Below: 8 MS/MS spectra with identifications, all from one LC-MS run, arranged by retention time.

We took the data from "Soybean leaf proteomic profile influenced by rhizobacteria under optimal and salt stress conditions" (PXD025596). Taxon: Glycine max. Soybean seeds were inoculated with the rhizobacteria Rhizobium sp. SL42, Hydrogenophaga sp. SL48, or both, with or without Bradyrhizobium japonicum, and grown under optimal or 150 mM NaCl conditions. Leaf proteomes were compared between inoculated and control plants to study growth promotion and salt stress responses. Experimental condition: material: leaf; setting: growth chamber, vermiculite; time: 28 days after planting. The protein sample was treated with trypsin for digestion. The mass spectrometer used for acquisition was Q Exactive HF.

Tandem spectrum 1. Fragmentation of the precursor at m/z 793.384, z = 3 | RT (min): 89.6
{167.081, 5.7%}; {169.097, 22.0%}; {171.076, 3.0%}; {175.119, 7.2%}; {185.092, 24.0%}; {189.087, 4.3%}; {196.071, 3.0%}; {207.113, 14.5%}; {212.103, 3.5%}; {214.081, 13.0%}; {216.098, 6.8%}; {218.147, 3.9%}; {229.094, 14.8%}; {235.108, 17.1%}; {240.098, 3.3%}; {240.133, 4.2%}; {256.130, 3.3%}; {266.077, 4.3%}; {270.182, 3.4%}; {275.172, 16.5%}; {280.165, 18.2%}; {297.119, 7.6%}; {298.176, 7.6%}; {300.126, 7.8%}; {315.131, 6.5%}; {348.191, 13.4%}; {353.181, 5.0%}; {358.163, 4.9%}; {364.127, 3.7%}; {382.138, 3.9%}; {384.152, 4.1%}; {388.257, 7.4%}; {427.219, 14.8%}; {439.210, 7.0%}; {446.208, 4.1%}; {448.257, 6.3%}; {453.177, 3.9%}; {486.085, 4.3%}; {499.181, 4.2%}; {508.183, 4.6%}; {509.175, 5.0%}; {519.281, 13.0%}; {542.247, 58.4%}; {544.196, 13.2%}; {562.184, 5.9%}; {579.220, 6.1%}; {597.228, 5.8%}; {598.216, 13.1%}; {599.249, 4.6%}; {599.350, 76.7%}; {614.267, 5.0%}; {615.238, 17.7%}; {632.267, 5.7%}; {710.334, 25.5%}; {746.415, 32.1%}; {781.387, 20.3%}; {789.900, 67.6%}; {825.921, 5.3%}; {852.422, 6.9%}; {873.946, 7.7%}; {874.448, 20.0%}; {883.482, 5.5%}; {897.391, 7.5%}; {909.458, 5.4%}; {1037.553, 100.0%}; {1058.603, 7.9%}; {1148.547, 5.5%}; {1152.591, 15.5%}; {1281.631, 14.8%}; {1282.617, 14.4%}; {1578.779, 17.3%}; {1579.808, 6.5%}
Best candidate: GSSTNNAPAPSIEDPGHFPNLGAK
Estimated probability: 0.99
Explained intensity: 72%
Order not fixed by the main ion series: G1-N6, P8-A9, S11-I12, P15-G16, P19-N20, A23-K24
Fragment ions: 167.081 [int. PS-H2O], 169.097 [int. AP], 171.076 [int. ST-H2O], 185.092 [int. PS], 189.087 [int. ST], 212.103 [int. PN], 214.081 [b3-H2O], 216.098 [int. TN], 218.147 [y2], 229.094 [int. NN], 240.133 [int. APA], 256.130 [int. APS], 275.172 [y3], 280.165 [int. PSI-H2O], 298.176 [int. PSI], 315.131 [b4-H2O], 353.181 [int. PAPS], 358.163 [int. IED], 388.257 [y4], 427.219 [int. PSIE], 439.210 [int. PGHF], 519.281 [y10^2], 542.247 [int. PSIED], 544.196 [b6-NH3], 599.350 [y6], 615.238 [b7-NH3], 632.267 [b7], 746.415 [y7], 781.387 [y15-NH3^2], 789.900 [y15^2], 873.946 [y17^2], 883.482 [y8], 897.391 [b10], 909.458 [y18^2], 1037.553 [y10], 1152.591 [y11], 1281.631 [y12], 1578.779 [y15]

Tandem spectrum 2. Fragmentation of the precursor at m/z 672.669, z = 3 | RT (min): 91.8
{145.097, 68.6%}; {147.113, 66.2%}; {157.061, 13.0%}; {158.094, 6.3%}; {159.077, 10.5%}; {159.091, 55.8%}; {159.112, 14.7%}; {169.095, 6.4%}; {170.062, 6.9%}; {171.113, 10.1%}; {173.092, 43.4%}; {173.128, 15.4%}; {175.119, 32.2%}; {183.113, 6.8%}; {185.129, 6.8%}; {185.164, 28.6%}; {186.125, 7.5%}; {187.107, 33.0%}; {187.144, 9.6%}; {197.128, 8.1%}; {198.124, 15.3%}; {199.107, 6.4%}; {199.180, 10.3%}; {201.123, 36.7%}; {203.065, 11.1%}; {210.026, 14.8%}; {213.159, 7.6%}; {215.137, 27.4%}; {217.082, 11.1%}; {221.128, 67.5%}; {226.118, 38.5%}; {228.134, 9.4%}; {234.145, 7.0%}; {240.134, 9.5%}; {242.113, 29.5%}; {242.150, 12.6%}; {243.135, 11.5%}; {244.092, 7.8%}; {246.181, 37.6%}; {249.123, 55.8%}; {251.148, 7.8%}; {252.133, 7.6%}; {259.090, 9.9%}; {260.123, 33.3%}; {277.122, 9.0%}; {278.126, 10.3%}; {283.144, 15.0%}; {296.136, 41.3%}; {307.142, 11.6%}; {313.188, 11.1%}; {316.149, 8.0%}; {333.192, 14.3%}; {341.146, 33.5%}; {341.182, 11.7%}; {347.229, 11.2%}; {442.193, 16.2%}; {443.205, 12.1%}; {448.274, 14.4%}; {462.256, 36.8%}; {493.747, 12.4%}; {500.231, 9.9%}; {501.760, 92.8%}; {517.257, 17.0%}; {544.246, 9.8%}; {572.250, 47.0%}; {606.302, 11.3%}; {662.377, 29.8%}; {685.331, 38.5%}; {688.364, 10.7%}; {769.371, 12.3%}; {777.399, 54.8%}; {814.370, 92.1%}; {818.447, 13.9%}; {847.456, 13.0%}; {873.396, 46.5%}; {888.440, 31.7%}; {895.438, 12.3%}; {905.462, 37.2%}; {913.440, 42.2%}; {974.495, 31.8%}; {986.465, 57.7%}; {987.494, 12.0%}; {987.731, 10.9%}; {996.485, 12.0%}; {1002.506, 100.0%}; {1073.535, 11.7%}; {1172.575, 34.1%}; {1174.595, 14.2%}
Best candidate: GTHFEIEVTPQDTVSEVK
Estimated probability: 0.99
Explained intensity: 41%
Order not fixed by the main ion series: G1-T2, T13-V14, S15-E16
Fragment ions: 147.113 [y1], 159.077 [b2], 246.181 [y2], 278.126 [b3-H2O], 296.136 [b3], 316.149 [int. DTV], 341.146 [int. PQD], 442.193 [int. TPQD], 443.205 [b4], 462.256 [y4], 501.760 [y9^2], 572.250 [b5], 662.377 [y6], 685.331 [b6], 769.371 [b14-NH3^2], 777.399 [y7], 814.370 [b7], 888.440 [y8-NH3], 895.438 [b8-H2O], 905.462 [y8], 913.440 [b8], 996.485 [b9-H2O], 1002.506 [y9]

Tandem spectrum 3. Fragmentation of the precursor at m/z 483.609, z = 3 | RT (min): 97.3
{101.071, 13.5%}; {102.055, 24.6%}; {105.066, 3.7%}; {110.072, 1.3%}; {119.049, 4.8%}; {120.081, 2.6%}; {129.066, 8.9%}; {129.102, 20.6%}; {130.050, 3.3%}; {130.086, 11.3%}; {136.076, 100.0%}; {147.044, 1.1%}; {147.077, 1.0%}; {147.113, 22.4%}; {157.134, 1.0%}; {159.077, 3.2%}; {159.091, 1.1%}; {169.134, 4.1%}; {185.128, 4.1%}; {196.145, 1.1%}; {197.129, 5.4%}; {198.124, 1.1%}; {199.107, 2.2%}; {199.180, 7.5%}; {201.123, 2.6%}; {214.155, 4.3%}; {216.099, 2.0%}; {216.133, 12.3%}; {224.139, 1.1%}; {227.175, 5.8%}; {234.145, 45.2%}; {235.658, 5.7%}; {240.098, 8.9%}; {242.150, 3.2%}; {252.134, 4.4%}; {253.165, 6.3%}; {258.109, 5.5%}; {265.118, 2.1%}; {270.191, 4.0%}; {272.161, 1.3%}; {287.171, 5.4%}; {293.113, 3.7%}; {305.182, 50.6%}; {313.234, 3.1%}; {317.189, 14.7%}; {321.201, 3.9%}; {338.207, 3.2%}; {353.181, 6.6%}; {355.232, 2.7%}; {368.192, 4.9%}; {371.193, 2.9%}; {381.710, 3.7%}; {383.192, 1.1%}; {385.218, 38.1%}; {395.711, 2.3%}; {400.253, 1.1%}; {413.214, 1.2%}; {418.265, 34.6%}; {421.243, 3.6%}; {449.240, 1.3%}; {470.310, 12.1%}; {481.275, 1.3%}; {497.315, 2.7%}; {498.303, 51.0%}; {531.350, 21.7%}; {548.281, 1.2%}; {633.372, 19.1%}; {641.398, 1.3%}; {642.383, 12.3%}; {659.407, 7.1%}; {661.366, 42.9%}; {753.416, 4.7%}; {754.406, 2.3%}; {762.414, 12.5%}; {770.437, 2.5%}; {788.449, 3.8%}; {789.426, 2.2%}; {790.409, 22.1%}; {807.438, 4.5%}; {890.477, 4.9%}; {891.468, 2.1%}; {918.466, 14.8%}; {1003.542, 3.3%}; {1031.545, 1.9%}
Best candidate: IRDLYEQLIASK
Estimated probability: 0.99
Explained intensity: 87%
Order not fixed by the main ion series: I1-R2
Fragment ions: 101.071 [imm. Q], 102.055 [imm. E], 129.102 [y1-H2O], 130.086 [y1-NH3], 136.076 [imm. Y], 147.113 [y1], 157.134 [int. IA-CO], 159.077 [int. AS], 185.128 [int. IA], 199.180 [int. LI-CO], 201.123 [y4-NH3^2], 214.155 [int. QL-CO], 216.133 [y2-H2O], 227.175 [int. LI], 234.145 [y2], 240.098 [int. EQ-H2O], 242.150 [int. QL], 253.165 [b2-NH3], 258.109 [int. EQ], 265.118 [int. YE-CO], 270.191 [b2], 272.161 [int. IAS], 287.171 [y3-H2O], 293.113 [int. YE], 305.182 [y3], 321.201 [y6-H2O^2], 353.181 [int. EQL-H2O], 355.232 [int. QLI], 368.192 [b3-NH3], 371.193 [int. EQL], 385.218 [b3], 395.711 [b6^2], 400.253 [y4-H2O], 418.265 [y4], 470.310 [a4], 481.275 [b4-NH3], 498.303 [b4], 531.350 [y5], 548.281 [int. RDLY], 633.372 [a5], 641.398 [y6-H2O], 642.383 [y6-NH3], 659.407 [y6], 661.366 [b5], 762.414 [a6], 770.437 [y7-H2O], 788.449 [y7], 790.409 [b6], 890.477 [a7], 918.466 [b7], 1031.545 [b8]

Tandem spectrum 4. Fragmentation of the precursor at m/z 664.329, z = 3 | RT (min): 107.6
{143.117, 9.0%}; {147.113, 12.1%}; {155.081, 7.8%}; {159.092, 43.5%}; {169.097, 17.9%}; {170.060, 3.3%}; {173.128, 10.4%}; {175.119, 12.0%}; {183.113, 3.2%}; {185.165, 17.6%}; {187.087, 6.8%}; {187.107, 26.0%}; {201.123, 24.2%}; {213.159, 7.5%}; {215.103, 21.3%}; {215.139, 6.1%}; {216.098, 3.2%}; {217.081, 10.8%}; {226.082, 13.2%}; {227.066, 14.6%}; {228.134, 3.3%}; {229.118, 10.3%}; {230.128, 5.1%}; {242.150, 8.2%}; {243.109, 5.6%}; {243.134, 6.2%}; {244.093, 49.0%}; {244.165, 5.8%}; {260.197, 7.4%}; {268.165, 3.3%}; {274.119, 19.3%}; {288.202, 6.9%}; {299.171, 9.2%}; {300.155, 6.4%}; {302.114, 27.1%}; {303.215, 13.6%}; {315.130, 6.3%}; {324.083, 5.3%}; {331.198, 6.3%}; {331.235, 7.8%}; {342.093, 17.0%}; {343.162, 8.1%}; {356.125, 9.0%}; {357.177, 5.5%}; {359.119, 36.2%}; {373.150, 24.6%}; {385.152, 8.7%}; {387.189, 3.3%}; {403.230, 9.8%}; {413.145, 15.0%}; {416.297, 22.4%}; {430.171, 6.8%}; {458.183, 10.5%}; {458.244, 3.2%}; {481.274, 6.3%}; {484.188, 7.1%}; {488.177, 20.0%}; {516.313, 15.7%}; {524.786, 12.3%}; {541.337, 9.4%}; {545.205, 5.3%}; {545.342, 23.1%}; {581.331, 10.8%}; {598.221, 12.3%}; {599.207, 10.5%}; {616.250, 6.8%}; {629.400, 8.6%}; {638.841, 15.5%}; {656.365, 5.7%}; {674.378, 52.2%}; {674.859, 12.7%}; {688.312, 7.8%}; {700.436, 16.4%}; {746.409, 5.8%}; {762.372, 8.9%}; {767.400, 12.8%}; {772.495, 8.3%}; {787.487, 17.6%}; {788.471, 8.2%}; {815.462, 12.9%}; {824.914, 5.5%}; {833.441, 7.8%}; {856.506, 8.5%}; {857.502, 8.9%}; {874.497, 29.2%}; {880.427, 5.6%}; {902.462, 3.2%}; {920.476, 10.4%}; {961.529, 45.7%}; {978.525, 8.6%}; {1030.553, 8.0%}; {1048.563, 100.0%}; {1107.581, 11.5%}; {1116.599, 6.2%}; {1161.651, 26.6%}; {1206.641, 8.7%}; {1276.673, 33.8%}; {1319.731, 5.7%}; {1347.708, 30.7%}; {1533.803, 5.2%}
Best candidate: VDQDWADISSSLEEIRK
Estimated probability: 0.99
Explained intensity: 62%
Order not fixed by the main ion series: V1-D2, S11-L12
Fragment ions: 147.113 [y1], 159.092 [imm. W], 173.128 [int. IS-CO], 183.113 [int. IS-H2O], 187.107 [a2], 201.123 [int. IS], 215.103 [b2], 215.139 [int. LE-CO], 216.098 [int. DQ-CO], 229.118 [int. DI], 243.134 [int. LE], 244.093 [int. DQ], 274.119 [int. DW-CO], 300.155 [int. ADI], 302.114 [int. DW], 303.215 [y2], 343.162 [b3], 359.119 [int. DQD], 373.150 [int. DWA], 387.189 [int. ADIS], 416.297 [y3], 430.171 [int. QDW], 458.183 [b4], 481.274 [y8^2], 488.177 [int. DWAD], 524.786 [y9^2], 545.342 [y4], 581.331 [y10^2], 638.841 [y11^2], 656.365 [y5-H2O], 674.378 [y5], 767.400 [y13^2], 824.914 [y14^2], 874.497 [y7], 880.427 [y15-NH3^2], 961.529 [y8], 1030.553 [y9-H2O], 1048.563 [y9], 1161.651 [y10], 1276.673 [y11], 1347.708 [y12], 1533.803 [y13]
Looks chimeric with: VSEDDKLVEYDALLLDR/3 at m/z 665.01, with 175.119 [y1], 403.230 [y3], 516.313 [y4], 629.400 [y5], 700.436 [y6], 815.462 [y7], 978.525 [y8], 1206.641 [y10], 1319.731 [y11]

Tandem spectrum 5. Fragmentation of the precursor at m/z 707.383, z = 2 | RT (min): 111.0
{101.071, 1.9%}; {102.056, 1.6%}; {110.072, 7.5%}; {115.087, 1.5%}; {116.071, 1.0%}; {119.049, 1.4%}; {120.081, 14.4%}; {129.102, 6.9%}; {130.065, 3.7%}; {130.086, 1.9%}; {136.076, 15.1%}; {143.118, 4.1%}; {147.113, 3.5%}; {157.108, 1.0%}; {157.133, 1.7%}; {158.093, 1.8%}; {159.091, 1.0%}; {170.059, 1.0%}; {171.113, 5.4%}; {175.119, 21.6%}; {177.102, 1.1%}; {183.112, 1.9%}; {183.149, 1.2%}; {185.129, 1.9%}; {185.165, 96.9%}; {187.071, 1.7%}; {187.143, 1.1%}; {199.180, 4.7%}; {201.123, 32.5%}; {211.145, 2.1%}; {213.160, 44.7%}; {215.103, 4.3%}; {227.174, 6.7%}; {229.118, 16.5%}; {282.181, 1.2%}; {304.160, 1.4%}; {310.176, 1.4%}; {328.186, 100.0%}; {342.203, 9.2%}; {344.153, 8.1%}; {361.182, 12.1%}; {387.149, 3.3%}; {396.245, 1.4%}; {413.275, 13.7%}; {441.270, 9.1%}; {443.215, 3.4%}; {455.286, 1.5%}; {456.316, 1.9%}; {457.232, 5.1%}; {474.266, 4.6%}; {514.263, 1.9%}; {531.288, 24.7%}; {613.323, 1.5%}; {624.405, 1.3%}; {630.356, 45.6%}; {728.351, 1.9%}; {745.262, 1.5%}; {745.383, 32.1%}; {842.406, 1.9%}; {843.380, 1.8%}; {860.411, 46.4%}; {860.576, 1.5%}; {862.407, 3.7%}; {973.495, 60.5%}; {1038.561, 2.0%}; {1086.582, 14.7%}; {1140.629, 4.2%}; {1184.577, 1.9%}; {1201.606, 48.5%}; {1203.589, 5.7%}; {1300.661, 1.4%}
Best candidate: LVDILDDVGIGER
Estimated probability: 0.99
Explained intensity: 87%
Order not fixed by the main ion series: L1-V2
Fragment ions: 102.056 [imm. E], 143.118 [int. GI-CO], 157.108 [y1-H2O], 158.093 [y1-NH3], 171.113 [int. GI], 175.119 [y1], 185.165 [a2], 187.071 [int. GE], 199.180 [int. IL-CO], 201.123 [int. DI-CO], 213.160 [b2], 215.103 [int. VD], 227.174 [int. IL], 229.118 [int. DI], 304.160 [y2], 310.176 [b3-H2O], 328.186 [b3], 342.203 [int. DIL], 344.153 [y3-NH3], 361.182 [y3], 387.149 [int. DDVG], 413.275 [a4], 441.270 [b4], 443.215 [int. LDDV], 457.232 [int. DILD], 474.266 [y4], 514.263 [y5-NH3], 531.288 [y5], 630.356 [y6], 728.351 [y7-NH3], 745.383 [y7], 842.406 [y8-H2O], 843.380 [y8-NH3], 860.411 [y8], 973.495 [y9], 1086.582 [y10], 1184.577 [y11-NH3], 1201.606 [y11]

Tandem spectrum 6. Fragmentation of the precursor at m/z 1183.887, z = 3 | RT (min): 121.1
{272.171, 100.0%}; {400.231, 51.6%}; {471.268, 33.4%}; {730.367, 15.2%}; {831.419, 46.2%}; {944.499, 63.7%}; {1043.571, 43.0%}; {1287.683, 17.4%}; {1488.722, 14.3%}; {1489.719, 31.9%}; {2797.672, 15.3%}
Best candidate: IVEGNVDQSDGSFLDDEQIDSGWVLTC[Carbamidomethyl]VAQPR
Estimated probability: 0.90
Explained intensity: 85%
Order not fixed by the main ion series: I1-I19, D20-W23, C27-V28, P31-R32
Fragment ions: 272.171 [y2], 400.231 [y3], 471.268 [y4], 730.367 [y6], 831.419 [y7], 944.499 [y8], 1043.571 [y9], 1488.722 [y13]

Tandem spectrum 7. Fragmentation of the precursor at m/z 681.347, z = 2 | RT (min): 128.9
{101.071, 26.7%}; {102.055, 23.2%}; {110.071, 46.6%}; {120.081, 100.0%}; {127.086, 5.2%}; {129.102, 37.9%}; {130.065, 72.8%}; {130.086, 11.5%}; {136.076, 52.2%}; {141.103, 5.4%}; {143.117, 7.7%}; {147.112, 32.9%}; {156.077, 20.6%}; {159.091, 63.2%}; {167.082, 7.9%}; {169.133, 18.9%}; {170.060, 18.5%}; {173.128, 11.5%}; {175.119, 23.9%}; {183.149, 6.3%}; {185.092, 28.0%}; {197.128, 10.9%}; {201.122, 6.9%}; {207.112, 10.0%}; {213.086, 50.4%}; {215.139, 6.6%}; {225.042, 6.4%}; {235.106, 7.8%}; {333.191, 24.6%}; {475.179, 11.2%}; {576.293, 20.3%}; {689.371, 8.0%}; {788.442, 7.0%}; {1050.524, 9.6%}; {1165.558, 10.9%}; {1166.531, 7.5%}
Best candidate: VPDFDVLGWWK
Estimated probability: 0.99
Explained intensity: 45%
Order not fixed by the main ion series: V1-P2, F4-D5, G8-W9
Fragment ions: 120.081 [imm. F], 129.102 [y1-H2O], 130.086 [y1-NH3], 147.112 [y1], 159.091 [imm. W], 169.133 [a2], 197.128 [b2], 333.191 [y2], 475.179 [int. PDFD], 576.293 [y4], 689.371 [y5], 788.442 [y6], 1050.524 [y8], 1165.558 [y9]

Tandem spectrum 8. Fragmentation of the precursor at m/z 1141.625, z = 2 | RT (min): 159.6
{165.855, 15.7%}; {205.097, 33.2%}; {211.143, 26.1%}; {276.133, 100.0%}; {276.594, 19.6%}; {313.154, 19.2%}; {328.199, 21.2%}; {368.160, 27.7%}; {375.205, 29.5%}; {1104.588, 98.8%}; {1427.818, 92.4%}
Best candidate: GFAVFGYLPLIPIDEIATAFK
Estimated probability: 0.90
Explained intensity: 84%
Order not fixed by the main ion series: G1-F2, F5-L8, P9-I11, P12-K21
Fragment ions: 205.097 [b2], 211.143 [int. LP], 276.133 [b3], 368.160 [int. FGY], 375.205 [b4], 1104.588 [y10], 1427.818 [y13]